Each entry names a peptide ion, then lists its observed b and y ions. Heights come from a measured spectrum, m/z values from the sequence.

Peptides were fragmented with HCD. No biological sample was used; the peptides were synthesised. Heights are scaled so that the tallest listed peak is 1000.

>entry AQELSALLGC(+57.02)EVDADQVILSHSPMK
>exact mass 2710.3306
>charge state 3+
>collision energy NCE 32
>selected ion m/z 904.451
	147.113 (90) (y1)
	200.103 (1000) (b2)
	278.153 (40) (y2)
	300.152 (30) (y5^2)
	329.146 (800) (b3)
	375.206 (360) (y3)
	442.230 (140) (b4)
	462.238 (330) (y4)
	599.297 (180) (y5)
	600.299 (240) (b6)
	663.348 (50) (y12^2)
	686.329 (440) (y6)
	713.383 (120) (b7)
	720.861 (60) (y13^2)
	770.395 (70) (y14^2)
	799.413 (390) (y7)
	826.467 (30) (b8)
	834.917 (40) (y15^2)
	883.488 (60) (b9)
	912.497 (360) (y8)
	914.932 (100) (y16^2)
	943.443 (420) (y17^2)
	999.985 (260) (y18^2)
	1011.566 (160) (y9)
	1056.527 (180) (y19^2)
	1092.045 (120) (y20^2)
	1135.561 (130) (y21^2)
	1139.624 (130) (y10)
	1192.103 (70) (y22^2)
	1254.651 (180) (y11)
	1325.688 (180) (y12)
	1440.715 (370) (y13)
	1539.784 (130) (y14)

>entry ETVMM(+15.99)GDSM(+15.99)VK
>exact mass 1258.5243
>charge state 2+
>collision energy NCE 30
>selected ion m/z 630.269
	147.113 (190) (y1)
	231.098 (230) (b2)
	246.181 (50) (y2)
	330.166 (220) (b3)
	400.170 (130) (y7^2)
	461.206 (30) (b4)
	465.690 (640) (y8^2)
	480.249 (220) (y4)
	515.224 (120) (y9^2)
	595.276 (40) (y5)
	652.297 (1000) (y6)
	799.332 (790) (y7)
	930.373 (700) (y8)
	1029.441 (190) (y9)

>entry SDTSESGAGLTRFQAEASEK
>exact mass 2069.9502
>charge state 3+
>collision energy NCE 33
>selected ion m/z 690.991
	147.113 (210) (y1)
	203.066 (360) (b2)
	276.155 (90) (y2)
	304.114 (150) (b3)
	363.187 (140) (y3)
	391.146 (40) (b4)
	434.225 (170) (y4)
	583.794 (50) (y10^2)
	634.304 (100) (y6)
	640.336 (40) (y11^2)
	668.846 (310) (y12^2)
	704.365 (160) (y13^2)
	732.876 (420) (y14^2)
	776.392 (1000) (y15^2)
	840.913 (560) (y16^2)
	884.429 (630) (y17^2)
	934.953 (290) (y18^2)

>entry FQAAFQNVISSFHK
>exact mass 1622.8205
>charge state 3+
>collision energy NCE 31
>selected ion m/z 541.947
	147.113 (140) (y1)
	276.134 (570) (b2)
	284.172 (210) (y2)
	303.156 (30) (y5^2)
	347.171 (260) (b3)
	359.698 (60) (y6^2)
	409.232 (30) (y7^2)
	418.208 (220) (b4)
	466.253 (30) (y8^2)
	518.272 (150) (y4)
	530.283 (60) (y9^2)
	565.277 (150) (b5)
	603.817 (120) (y10^2)
	605.304 (840) (y5)
	639.336 (80) (y11^2)
	674.854 (190) (y12^2)
	693.336 (110) (b6)
	718.388 (1000) (y6)
	738.883 (20) (y13^2)
	807.378 (170) (b7)
	817.457 (160) (y7)
	906.447 (40) (b8)
	931.500 (250) (y8)
	1059.558 (50) (y9)
	1206.627 (20) (y10)

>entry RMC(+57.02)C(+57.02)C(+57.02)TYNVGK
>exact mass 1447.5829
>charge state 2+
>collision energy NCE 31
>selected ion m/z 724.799
	147.113 (222) (y1)
	204.134 (1000) (y2)
	288.149 (19) (b2)
	303.203 (352) (y3)
	417.246 (148) (y4)
	435.148 (37) (b6^2)
	448.180 (93) (b3)
	516.680 (19) (b7^2)
	573.701 (111) (b8^2)
	580.309 (19) (y5)
	608.210 (93) (b4)
	623.235 (111) (b9^2)
	768.241 (167) (b5)
	869.289 (537) (b6)
	1032.352 (481) (b7)
	1146.395 (833) (b8)
	1245.463 (352) (b9)
	1302.485 (241) (b10)

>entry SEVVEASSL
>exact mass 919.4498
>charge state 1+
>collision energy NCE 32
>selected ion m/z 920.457
	132.102 (10) (y1)
	217.082 (570) (b2)
	219.134 (80) (y2)
	306.166 (60) (y3)
	316.150 (1000) (b3)
	377.203 (20) (y4)
	415.219 (280) (b4)
	506.246 (40) (y5)
	544.261 (180) (b5)
	605.314 (10) (y6)
	615.298 (100) (b6)
	702.330 (30) (b7)

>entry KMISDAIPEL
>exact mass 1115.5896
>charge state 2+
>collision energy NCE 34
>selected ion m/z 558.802
	132.102 (150) (y1)
	260.143 (20) (b2)
	261.145 (90) (y2)
	358.197 (1000) (y3)
	373.227 (80) (b3)
	460.259 (20) (b4)
	575.286 (60) (b5)
	646.323 (250) (b6)
	759.407 (440) (b7)
	985.502 (40) (b9)

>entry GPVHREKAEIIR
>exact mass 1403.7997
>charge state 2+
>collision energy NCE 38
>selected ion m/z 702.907
	155.081 (280) (b2)
	175.119 (1000) (y1)
	254.150 (40) (b3)
	288.203 (50) (y2)
	391.209 (110) (b4)
	401.287 (240) (y3)
	402.727 (30) (b7^2)
	438.246 (70) (b8^2)
	502.767 (320) (b9^2)
	507.806 (40) (y8^2)
	547.310 (70) (b5)
	559.309 (360) (b10^2)
	576.336 (120) (y9^2)
	601.367 (100) (y5)
	615.851 (90) (b11^2)
	674.396 (40) (y11^2)
	676.353 (60) (b6)
	729.462 (150) (y6)
	804.448 (50) (b7)
	858.504 (290) (y7)
	875.485 (40) (b8)
	1004.527 (260) (b9)
	1117.611 (100) (b10)
	1230.695 (90) (b11)